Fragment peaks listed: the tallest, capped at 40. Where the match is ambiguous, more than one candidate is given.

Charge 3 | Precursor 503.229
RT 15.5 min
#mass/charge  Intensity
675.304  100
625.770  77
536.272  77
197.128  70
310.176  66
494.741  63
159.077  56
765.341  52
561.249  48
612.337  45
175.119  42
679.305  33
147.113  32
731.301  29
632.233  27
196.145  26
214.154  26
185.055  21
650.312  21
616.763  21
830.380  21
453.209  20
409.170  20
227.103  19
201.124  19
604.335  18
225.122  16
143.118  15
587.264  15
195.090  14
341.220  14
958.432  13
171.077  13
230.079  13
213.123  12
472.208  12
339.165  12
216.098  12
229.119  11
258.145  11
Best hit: SAVENC(cam)QDSWRR
Conf.: good, 90%
Molecular formula: C60H94N22O22S | Theoretical neutral mass: 1506.6634 Da | Backbone bonds with an ion: 5 of 11 | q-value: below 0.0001 | Measured neutral mass: 1506.665 Da | Order not fixed by the main ion series: S1-A2, N5-D8, S9-R11
Peaks accounted for:
- 159.077: b2
- 175.119: y1
- 258.145: b3
- 561.249: y8(2+)
- 604.335: y4
- 616.763: y9-H2O(2+)
- 625.770: y9(2+)
- 675.304: y10(2+)

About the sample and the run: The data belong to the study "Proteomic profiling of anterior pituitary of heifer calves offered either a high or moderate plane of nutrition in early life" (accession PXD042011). The biological material was derived from Bos taurus. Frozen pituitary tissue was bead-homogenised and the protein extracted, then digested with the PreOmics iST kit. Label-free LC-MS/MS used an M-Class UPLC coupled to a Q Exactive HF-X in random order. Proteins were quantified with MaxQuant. Experimental condition: material: anterior pituitary; time: 21 weeks of age. Enzyme: trypsin. The spectra were recorded with HCD fragmentation.